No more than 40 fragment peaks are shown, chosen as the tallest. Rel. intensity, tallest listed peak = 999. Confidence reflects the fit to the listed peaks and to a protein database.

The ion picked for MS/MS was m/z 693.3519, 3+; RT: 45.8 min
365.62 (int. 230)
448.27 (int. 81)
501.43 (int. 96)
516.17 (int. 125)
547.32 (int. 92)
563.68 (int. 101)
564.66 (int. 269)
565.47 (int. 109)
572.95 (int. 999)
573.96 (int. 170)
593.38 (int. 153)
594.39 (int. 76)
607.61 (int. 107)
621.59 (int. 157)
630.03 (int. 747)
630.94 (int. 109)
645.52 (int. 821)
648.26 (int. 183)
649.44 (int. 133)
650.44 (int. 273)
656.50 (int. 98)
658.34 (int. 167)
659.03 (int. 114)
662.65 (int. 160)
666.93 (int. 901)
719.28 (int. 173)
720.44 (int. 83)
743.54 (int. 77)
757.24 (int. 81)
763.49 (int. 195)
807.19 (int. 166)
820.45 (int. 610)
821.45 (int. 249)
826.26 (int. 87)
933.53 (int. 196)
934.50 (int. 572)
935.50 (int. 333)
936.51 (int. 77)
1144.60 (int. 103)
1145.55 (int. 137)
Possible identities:
1) [Carbamidomethyl]-HVEAVGLGNPNITATVEGDK (0.45)
2) H[Carbamidomethyl]VEAVGLGNPNITATVEGDK (0.10)
3) HVE[Carbamidomethyl]AVGLGNPNITATVEGDK (0.10)
Interpreted peaks for the leading candidate:
- 448.27: y4
- 547.32: y5
- 572.95: y11++
- 593.38: b5
- 594.39: b5 isotope
- 630.03: y12++ or b12++
- 648.26: y6
- 650.44: b6
- 658.34: y13++
- 719.28: y7
- 720.44: y7 isotope
- 743.54: y15++
- 763.49: b7
- 807.19: b16-H2O++
- 820.45: y8 or b8
- 933.53: y9
- 934.50: b9
- 935.50: b9 isotope
- 1144.60: y11
- 1145.55: b11

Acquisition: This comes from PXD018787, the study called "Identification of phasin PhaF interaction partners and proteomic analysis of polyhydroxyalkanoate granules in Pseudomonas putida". Source species: Pseudomonas putida KT2440. For digestion, trypsin was used. Instrument = LTQ Orbitrap Velos; fragmentation = CID. Low-resolution MS/MS; allow 0.5 m/z on fragment masses.